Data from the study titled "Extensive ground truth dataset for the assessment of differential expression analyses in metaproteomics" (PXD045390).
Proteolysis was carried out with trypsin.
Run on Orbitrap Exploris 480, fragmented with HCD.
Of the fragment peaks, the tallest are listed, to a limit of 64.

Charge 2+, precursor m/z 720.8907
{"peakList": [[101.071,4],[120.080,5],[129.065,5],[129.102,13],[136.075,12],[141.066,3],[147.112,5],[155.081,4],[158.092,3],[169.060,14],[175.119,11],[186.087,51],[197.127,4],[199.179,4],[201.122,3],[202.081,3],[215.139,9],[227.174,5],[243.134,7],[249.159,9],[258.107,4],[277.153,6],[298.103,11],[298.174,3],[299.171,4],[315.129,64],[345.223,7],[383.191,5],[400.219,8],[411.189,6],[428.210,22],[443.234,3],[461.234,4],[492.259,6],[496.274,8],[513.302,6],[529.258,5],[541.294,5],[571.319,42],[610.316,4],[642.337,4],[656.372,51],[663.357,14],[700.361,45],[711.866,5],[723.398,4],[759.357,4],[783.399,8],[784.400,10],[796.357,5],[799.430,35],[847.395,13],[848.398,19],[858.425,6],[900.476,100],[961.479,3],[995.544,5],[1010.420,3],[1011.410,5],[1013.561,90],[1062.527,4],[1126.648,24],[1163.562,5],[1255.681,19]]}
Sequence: GQEILTVEPEGIR (99%)
Elemental formula: C62H105N17O22
Calculated monoisotopic mass: 1439.7620 Da
Bond coverage: 9 of 12
Neutral mass: 1439.767 Da
Order not shown by the fragments: G1-Q2, P9-E10, G11-I12
Ions assigned: 175.119: y(1)+, 345.223: y(3)+, 571.319: y(5)+, 700.361: y(6)+, 799.430: y(7)+, 400.219: y(7)++, 900.476: y(8)+, 1013.561: y(9)+, 1126.648: y(10)+, 1255.681: y(11)+, 186.087: b(2)+, 315.129: b(3)+, 428.210: b(4)+, 541.294: b(5)+, 642.337: b(6)+, 995.544: y(9)-H2O+, 169.060: b(2)-NH3+, 298.103: b(3)-NH3+, 411.189: b(4)-NH3+, 723.398: b(7)-H2O+, 158.092: a(2)+, 513.302: a(5)+, 197.127: int. LT-H2O, 199.179: int. IL-CO, 201.122: int. TV, 215.139: int. LT, 227.174: int. IL, 243.134: int. EI, 258.107: int. QE, 101.071: immonium Q